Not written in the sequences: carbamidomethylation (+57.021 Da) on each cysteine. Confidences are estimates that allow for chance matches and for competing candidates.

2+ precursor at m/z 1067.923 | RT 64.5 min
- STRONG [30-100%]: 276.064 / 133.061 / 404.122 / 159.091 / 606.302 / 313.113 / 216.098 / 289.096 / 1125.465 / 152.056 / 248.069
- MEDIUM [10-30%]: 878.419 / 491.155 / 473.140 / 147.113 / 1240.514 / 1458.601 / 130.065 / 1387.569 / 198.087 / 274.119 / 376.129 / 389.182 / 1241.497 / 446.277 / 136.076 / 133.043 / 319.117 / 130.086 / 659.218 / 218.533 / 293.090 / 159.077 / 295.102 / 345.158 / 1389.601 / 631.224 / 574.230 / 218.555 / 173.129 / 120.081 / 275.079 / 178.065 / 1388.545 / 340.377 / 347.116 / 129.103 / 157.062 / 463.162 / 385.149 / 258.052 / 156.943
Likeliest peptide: DCQSWAFDSCGTNCWLK (prob. 99%)
Formula: C90H127N25O30S3; Monoisotopic mass: 2133.8343 Da; Share of listed intensity explained: 63%; Cleavages seen: 11 of 16; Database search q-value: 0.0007; Measured neutral mass: 2133.831 Da; Residues the ladder does not order: D1-C2, S9-C10, G11-N13, W15-L16
Fragment matches: Imm-F 120.081, y1-H2O+ 129.103, y1-NH3+ 130.086, Imm-C(cam) 133.043, y1+ 147.113, int(GT) 159.077, Imm-W 159.091, int(QS-H2O) 198.087, int(QS) 216.098, a2+ 248.069, b2-H2O+ 258.052, int(SW) 274.119, int(NC) 275.079, b2+ 276.064, int(CQ) 289.096, int(CW) 347.116, a3+ 376.129, b3+ 404.122, y3+ 446.277, a4+ 463.162, b4-H2O+ 473.140, b4+ 491.155, y4+ 606.302, b5-H2O+ 659.218, y7+ 878.419, y9+ 1125.465, y10+ 1240.514, y11+ 1387.569, y12+ 1458.601

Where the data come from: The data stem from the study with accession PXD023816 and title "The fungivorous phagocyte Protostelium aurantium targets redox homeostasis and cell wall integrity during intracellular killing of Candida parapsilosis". The study's record names Lodderomyces parapsilosis and Planoprotostelium fungivorum. Proteins were digested with trypsin. Instrument for these spectra: Q Exactive HF.